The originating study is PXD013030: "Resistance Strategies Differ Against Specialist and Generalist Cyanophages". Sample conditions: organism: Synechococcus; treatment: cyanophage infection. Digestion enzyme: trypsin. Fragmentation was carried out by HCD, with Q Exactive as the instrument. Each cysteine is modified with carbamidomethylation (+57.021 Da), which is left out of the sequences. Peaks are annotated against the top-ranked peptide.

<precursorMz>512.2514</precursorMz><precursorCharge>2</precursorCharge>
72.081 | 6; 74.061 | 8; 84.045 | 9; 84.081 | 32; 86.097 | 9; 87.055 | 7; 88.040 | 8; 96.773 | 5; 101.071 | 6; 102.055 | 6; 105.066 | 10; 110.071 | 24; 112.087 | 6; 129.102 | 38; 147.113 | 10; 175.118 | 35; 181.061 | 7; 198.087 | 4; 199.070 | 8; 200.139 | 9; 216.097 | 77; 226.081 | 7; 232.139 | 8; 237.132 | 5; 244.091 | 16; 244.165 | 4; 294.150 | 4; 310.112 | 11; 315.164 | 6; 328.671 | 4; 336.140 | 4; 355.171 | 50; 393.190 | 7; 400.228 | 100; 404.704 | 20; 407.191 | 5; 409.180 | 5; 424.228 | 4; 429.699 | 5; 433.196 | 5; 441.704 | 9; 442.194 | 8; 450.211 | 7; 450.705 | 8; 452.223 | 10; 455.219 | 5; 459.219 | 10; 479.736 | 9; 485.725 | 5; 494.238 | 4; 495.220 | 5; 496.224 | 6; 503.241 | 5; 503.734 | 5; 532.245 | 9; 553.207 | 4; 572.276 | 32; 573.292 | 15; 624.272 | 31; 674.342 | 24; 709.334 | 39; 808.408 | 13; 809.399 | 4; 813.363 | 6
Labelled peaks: 175.12 -> y1, 400.23 -> y3, 572.28 -> y5, 709.33 -> y6, 355.17 -> y6++, 808.41 -> y7, 404.70 -> y7++, 216.10 -> b2, 315.16 -> b3, 452.22 -> b4, 624.27 -> b6, 198.09 -> b2-H2O, 199.07 -> b2-NH3, 424.23 -> a4, 503.24 -> precursor-H2O++, 503.73 -> precursor-NH3++, 237.13 -> int(VH), 310.11 -> int(HGD), 409.18 -> int(VHGD), 72.08 -> V immonium, 84.05 -> Q-NH3 immonium, 88.04 -> D immonium, 101.07 -> Q immonium, 110.07 -> H immonium, 112.09 -> R-NH3 immonium
Proposed peptide: SQVHGDPQR
Chance of being right: 99%
PTMs: none | Formula: C41H66N16O15 | Monoisotopic mass: 1022.4894 Da | Precursor mass error: -1.1 ppm | Explained intensity: 60% | Backbone bonds with an ion: 5 of 8 | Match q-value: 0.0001